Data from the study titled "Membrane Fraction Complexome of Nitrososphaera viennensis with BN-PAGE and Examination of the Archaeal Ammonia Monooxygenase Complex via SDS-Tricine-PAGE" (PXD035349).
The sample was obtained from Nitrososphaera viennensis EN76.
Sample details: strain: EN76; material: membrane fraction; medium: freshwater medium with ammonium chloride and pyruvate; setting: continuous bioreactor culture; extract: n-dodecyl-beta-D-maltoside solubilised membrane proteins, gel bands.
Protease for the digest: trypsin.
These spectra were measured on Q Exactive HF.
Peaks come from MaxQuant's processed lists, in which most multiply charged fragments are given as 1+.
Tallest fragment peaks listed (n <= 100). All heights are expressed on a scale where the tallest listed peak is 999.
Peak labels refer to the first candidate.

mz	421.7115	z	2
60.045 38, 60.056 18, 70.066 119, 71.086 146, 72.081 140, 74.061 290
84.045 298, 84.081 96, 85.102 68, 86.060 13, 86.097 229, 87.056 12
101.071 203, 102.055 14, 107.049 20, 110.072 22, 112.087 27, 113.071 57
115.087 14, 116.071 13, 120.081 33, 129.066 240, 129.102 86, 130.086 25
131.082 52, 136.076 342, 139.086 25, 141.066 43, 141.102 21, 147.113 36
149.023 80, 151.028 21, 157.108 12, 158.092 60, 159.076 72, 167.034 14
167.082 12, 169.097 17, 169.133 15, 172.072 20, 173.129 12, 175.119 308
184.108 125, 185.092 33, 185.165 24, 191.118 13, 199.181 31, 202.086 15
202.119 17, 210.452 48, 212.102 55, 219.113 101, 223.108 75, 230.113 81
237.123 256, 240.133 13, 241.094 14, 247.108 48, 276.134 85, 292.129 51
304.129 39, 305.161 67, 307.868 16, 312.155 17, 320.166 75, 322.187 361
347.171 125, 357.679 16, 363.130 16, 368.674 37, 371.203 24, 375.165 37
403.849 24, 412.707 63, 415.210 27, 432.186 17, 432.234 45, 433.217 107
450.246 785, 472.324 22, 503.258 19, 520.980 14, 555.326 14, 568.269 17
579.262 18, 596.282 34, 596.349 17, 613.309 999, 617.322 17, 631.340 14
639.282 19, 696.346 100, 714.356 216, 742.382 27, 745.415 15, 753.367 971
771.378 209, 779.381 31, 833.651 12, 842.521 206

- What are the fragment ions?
  613.309 y4; 753.367 y6-H2O; 450.246 y3; 322.187 y2; 136.076 imm. Y; 175.119 y1; 84.045 imm. Q-NH3; 74.061 imm. T; 129.066 b2; 714.356 y5; 771.378 y6; 101.071 a2; 433.217 y3-NH3; 696.346 y5-H2O; 276.134 internal QF; 230.113 b3; 159.076 internal GT; 305.161 y2-NH3; 412.707 precursor-H2O^2; 158.092 y1-NH3; 212.102 b3-H2O; 131.082 internal GT-CO; 292.129 internal YQ; 432.234 y3-H2O; 141.066 internal GT-H2O; 375.165 b4-H2O; 596.282 y4-NH3; 120.081 imm. F; 112.087 imm. R-NH3; 202.119 a3; 357.679 y5^2; 157.108 y1-H2O

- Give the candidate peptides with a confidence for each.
  #1 AGTYQFR | 0.99

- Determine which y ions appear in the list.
  y1, y2, y3, y4, y5 and y6.